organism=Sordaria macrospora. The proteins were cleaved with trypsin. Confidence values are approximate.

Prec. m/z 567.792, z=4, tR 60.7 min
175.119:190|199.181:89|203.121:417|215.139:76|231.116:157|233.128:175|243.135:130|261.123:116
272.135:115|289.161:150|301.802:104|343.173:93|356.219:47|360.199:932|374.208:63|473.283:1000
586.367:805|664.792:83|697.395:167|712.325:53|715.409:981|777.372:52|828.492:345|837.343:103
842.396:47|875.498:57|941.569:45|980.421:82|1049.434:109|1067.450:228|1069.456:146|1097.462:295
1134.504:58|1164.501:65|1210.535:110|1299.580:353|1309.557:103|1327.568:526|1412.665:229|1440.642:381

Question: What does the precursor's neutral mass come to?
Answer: With 1.00728 as the proton mass, (m/z − 1.00728) × 4 = 2267.139 Da.

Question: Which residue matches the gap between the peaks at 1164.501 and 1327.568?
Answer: That is a gap of 163.067, so it matches tyrosine (Y) (residue mass 163.063).

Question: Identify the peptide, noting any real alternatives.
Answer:
1. VMTATDHSHSPYIIELLANR	very high, 99%

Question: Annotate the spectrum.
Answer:
ion	m/z
y1	175.12
y2	289.16
y3	360.20
y4	473.28
y5	586.37
y6	715.41
y7	828.49
y8	941.57
b2	231.12
b9	980.42
b10	1067.45
b11	1164.50
b12	1327.57
b13	1440.64
b14++	777.37
y2-NH3	272.14
y3-NH3	343.17
y6-H2O	697.40
b10-H2O	1049.43
b12-H2O	1309.56
a2	203.12
a12	1299.58
a13	1412.67
internal-IE-CO	215.14
internal-PY-CO	233.13
internal-IE	243.14
internal-PY	261.12
internal-IIE	356.22
internal-PYI	374.21

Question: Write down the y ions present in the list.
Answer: y1, y2, y3, y4, y5, y6, y7 and y8.

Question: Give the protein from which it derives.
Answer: Uncharacterized protein (SMACR_05521, A0A8S8ZW50), residues 137 to 156.

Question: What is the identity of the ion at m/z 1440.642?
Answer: m/z: 1440.642 | Ion: b13 | Description: the first 13 residues (VMTATDHSHSPYI), charge 1+